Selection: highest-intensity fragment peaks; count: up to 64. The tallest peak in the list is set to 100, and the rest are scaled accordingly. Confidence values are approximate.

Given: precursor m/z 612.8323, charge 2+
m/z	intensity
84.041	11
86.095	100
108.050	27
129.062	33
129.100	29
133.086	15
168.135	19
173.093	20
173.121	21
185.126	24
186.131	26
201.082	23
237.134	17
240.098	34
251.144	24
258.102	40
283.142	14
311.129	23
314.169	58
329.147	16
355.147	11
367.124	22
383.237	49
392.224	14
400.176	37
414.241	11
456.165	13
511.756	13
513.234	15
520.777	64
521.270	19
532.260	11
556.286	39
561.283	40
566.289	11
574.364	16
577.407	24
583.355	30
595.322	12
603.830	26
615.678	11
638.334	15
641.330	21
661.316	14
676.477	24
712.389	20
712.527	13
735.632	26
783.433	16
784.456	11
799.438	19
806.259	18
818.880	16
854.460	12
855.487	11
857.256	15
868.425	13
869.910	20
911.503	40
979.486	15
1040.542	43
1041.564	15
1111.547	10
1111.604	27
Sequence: LAEGAAESLHVK
Assignment confidence: high
Modified residues: none | Calculated mass: 1223.6510 Da | Precursor mass error: -0.8 ppm
Fragment matches: {"86.095": "imm. L/I", "185.126": "b2", "314.169": "b3", "329.147": "internal AEGA", "383.237": "y3", "392.224": "y7++", "520.777": "y10++", "556.286": "y11++", "583.355": "y5", "603.830": "p-H2O++", "712.389": "y6", "783.433": "y7", "854.460": "y8", "911.503": "y9", "979.486": "b10", "1040.542": "y10"}

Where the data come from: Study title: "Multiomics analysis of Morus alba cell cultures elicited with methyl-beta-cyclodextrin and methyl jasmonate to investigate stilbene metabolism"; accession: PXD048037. Sample species: Morus alba. Sample details: material: suspension culture cells; extract: total protein, phenol extraction, tryptic digest. Peptides were generated by digestion with trypsin. Which instrument and fragmentation? 6550 iFunnel Q-TOF LC/MS and CID.